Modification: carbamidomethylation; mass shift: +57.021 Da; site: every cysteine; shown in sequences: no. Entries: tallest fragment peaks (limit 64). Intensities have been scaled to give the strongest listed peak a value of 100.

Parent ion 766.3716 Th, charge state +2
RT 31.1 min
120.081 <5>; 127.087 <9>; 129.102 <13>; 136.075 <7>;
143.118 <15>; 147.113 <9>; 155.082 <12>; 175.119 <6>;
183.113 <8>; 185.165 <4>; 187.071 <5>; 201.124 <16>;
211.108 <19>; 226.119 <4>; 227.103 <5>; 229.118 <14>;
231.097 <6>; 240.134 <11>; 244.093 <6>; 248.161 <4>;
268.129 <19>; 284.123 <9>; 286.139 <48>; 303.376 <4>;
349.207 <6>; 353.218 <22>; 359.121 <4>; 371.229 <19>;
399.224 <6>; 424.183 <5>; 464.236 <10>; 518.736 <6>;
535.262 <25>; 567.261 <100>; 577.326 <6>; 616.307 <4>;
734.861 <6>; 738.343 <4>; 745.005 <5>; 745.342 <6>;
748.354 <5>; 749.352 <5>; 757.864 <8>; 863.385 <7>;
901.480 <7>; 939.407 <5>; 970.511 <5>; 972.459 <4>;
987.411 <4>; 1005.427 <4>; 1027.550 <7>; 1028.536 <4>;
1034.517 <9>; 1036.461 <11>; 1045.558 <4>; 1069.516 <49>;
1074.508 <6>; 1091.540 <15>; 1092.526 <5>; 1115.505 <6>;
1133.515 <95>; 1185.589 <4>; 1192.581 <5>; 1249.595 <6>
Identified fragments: {"y1": 147.113, "y8": 939.407, "y9": 1036.461, "y9++": 518.736, "y10": 1133.515, "y10++": 567.261, "b2": 229.118, "b3": 286.139, "b4": 399.224, "y1-H2O": 129.102, "y9-CH4SO": 972.459, "y10-CH4SO": 1069.516, "y10-H2O": 1115.505, "y10-CH4SO++": 535.262, "b2-H2O": 211.108, "b3-H2O": 268.129, "a2": 201.124, "a4": 371.229, "internal-PE": 227.103, "internal-ET": 231.097}
Call: EVGIPPEQSM(+15.99)ETAK - 0.90
Matched intensity: 62%
Bonds covered: 6 of 13
Taxon: Stylophora pistillata
Observed mass: 1530.729 Da

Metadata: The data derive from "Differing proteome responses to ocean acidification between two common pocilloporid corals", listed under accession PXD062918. Source species: Stylophora pistillata. Conditions of this sample: material: whole body tissue; treatment: seawater pCO2 ~480 ppm (control); time: 62 days; medium: seawater at 28 C; method: Q Exactive HF, label-free. The digest was prepared with trypsin. Tandem mass spectra were obtained by HCD.